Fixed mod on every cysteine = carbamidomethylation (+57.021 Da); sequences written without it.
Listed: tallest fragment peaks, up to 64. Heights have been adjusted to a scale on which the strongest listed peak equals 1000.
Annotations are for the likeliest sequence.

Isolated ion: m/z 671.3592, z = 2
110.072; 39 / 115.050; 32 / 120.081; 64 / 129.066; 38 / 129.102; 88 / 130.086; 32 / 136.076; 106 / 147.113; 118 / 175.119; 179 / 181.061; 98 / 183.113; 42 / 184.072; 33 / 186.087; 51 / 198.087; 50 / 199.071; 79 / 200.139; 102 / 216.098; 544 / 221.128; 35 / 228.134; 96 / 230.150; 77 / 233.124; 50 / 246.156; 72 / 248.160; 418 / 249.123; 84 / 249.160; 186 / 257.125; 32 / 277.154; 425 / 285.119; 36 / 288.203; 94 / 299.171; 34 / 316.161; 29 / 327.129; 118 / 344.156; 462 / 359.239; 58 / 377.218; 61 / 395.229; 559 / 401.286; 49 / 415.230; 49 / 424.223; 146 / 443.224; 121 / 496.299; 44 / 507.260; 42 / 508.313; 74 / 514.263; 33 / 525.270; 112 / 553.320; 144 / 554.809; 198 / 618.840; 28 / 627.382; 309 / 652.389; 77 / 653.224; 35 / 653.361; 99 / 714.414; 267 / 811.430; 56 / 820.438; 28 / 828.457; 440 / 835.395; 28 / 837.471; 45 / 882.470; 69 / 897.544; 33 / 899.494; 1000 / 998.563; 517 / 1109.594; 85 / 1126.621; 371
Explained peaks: 175.119 [y1], 288.203 [y2], 401.286 [y3], 627.382 [y5], 714.414 [y6], 828.457 [y7], 899.494 [y8], 998.563 [y9], 1126.621 [y10], 216.098 [b2], 344.156 [b3], 443.224 [b4], 514.263 [b5], 811.430 [y7-NH3], 882.470 [y8-NH3], 1109.594 [y10-NH3], 554.809 [y10-H2O^2], 618.840 [y11-H2O^2], 198.087 [b2-H2O], 199.071 [b2-NH3], 327.129 [b3-NH3], 316.161 [a3], 415.230 [a4], 186.087 [internal AN], 200.139 [internal QV-CO], 228.134 [internal QV], 257.125 [internal QQ], 299.171 [internal QVA]
Interpretation: SQQVANSPEIIR
Match confidence: confident
Mods: none
Precursor error: -0.7 ppm
Matched intensity: 60%
Bonds covered: 9 of 11
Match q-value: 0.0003
Organism: Phaffia rhodozyma
Observed mass: 1340.704 Da

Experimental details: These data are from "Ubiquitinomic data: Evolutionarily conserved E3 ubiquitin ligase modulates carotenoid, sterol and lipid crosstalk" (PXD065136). Sample species: Phaffia rhodozyma. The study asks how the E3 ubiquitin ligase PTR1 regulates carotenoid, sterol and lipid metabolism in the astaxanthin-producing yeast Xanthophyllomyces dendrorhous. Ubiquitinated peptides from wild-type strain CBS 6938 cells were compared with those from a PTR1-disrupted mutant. Sample details: strain: CBS 6938; material: cells; time: 12 h culture; extract: K-ε-GG ubiquitin remnant peptide enrichment. Proteins were cut into peptides with trypsin. The peptide ions were fragmented by HCD; the mass spectrometer was Q Exactive HF-X.